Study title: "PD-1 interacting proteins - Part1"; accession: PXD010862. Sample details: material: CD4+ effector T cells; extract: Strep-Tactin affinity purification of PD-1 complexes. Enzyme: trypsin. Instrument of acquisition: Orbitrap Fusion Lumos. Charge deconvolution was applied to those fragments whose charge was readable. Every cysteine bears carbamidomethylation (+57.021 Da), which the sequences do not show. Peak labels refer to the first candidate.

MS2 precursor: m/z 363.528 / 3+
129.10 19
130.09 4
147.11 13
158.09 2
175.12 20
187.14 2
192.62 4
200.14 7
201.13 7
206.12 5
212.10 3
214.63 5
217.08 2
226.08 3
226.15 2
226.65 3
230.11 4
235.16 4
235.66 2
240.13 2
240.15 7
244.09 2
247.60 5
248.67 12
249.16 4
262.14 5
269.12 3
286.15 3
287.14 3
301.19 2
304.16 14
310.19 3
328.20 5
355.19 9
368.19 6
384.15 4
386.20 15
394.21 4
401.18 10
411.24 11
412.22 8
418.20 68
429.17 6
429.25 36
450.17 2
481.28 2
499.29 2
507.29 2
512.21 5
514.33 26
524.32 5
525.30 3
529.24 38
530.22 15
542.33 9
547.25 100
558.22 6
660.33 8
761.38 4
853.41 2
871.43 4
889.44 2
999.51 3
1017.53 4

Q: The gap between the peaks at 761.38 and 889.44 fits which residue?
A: Observed difference: 128.06. Matching residue: glutamine (Q). Residue mass: 128.06.

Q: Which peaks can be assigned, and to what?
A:
y1+ 175.12
y2+ 304.16
y3+ 418.20
y4+ 547.25
y5+ 660.33
y6+ 761.38
y7+ 889.44
y8+ 1017.53
b2+ 200.14
b3+ 328.20
b4+ 429.25
b5+ 542.33
y1-NH3+ 158.09
y2-H2O+ 286.15
y2-NH3+ 287.14
y3-NH3+ 401.18
y4-H2O+ 529.24
y4-NH3+ 530.22
y7-H2O+ 871.43
b3-H2O+ 310.19
b4-H2O+ 411.24
b4-NH3+ 412.22
b4-H2O++ 206.12
b5-H2O+ 524.32
b5-NH3+ 525.30
a5+ 514.33
internal-QT-H2O 212.10
internal-EN-H2O 226.08
internal-QT 230.11
internal-EN 244.09

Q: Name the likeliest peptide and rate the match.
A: AKQTLENER - 99%

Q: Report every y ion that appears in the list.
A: y1, y2, y3, y4, y5, y6, y7 and y8.

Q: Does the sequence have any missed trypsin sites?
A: 1 skipped, after K2.

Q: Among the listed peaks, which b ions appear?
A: b2, b3, b4 and b5.